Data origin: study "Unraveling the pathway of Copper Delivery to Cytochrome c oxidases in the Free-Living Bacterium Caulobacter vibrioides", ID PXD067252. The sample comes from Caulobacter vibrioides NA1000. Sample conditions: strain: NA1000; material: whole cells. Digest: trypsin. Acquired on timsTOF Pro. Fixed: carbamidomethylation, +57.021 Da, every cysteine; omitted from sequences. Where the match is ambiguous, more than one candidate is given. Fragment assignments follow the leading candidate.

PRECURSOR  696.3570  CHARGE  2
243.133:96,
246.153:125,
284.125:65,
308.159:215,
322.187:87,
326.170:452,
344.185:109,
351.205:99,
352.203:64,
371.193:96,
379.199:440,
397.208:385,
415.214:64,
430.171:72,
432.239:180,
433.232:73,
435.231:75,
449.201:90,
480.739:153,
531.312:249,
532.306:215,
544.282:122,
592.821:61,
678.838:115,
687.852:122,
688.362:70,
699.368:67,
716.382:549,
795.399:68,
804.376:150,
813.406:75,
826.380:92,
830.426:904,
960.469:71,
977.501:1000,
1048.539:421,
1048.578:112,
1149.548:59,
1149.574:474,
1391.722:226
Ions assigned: y2 +AR 246.153, y3 +W 432.239, y4 +V 531.312, y6 +GQ 716.382, y7 +N 830.426, y8 +F 977.501, y9 +A 1048.539, y10 +T 1149.574, b2 +EI 243.133, b3 +T 344.185, b4 +A 415.214, b9 960.469, y6-NH3 699.368, y7-NH3 813.406, y8-NH3++ 480.739, b3-H2O 326.170, b4-H2O 397.208, b5-H2O 544.282, prec-NH3++ 687.852
Interpretation: EITAFNGQVWAR (prob. 99%)
Modifications: none | Monoisotopic mass: 1390.6993 Da | Explained intensity: 69% | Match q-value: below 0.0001 | Observed mass: 1390.699 Da